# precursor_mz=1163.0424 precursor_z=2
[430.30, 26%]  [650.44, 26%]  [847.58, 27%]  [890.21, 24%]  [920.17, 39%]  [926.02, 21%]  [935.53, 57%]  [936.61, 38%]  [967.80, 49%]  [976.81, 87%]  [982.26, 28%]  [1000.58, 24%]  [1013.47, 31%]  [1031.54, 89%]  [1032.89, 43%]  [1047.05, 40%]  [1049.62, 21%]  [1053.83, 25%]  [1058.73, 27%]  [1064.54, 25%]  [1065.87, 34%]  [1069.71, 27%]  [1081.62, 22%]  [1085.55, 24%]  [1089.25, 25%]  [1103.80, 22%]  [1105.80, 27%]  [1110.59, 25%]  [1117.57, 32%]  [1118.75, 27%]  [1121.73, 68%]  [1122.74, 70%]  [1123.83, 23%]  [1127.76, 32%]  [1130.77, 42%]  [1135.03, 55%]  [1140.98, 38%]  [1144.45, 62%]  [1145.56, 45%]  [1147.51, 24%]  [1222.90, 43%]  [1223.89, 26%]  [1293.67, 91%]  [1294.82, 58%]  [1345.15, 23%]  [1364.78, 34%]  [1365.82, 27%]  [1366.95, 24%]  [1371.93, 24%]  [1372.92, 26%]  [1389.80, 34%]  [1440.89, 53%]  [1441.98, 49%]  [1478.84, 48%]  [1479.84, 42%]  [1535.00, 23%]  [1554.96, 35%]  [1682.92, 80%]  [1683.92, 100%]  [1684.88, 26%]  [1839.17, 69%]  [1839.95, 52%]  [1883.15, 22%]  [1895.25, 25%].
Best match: NEEIGVGFNAATGEWVNM[Oxidation]IEK with an M+1 precursor
Confidence: 70%
Alternative assignments: NEEIGVGFN[Deamidated]AATGEWVNM[Oxidation]IEK (confidence 5%); N[Deamidated]EEIGVGFNAATGEWVNM[Oxidation]IEK (confidence 5%); something else (confidence 20%)
From protein: Chaperonin GroEL (groEL, P28598) | Organism: Bacillus subtilis | Measured neutral mass: 2324.070 Da (M+1 peak)
Fragment ions under the best match: 1683.92 (y15+i); 1293.67 (y11); 1031.54 (b10); 976.81 (y18²⁺); 1682.92 (y15); 1839.17 (y17); 1121.73 (y9); 1294.82 (y11+i); 935.53 (y7); 1478.84 (y13); 1222.90 (y10); 1479.84 (y13+i); 920.17 (y17²⁺); 936.61 (y7+i); 1389.80 (b14); 1364.78 (y12); 1365.82 (y12+i); 1105.80 (y20²⁺); 1223.89 (y10+i); 650.44 (y5); 1064.54 (y8); 1371.93 (b14-H2O); 1085.55 (b11-NH3)

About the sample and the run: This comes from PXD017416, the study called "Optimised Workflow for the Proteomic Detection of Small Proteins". Source organism: Bacillus subtilis subsp. subtilis str. 168. Digestion was done with trypsin. How were the ions fragmented? By CID. Fragment tolerance: 0.5 m/z.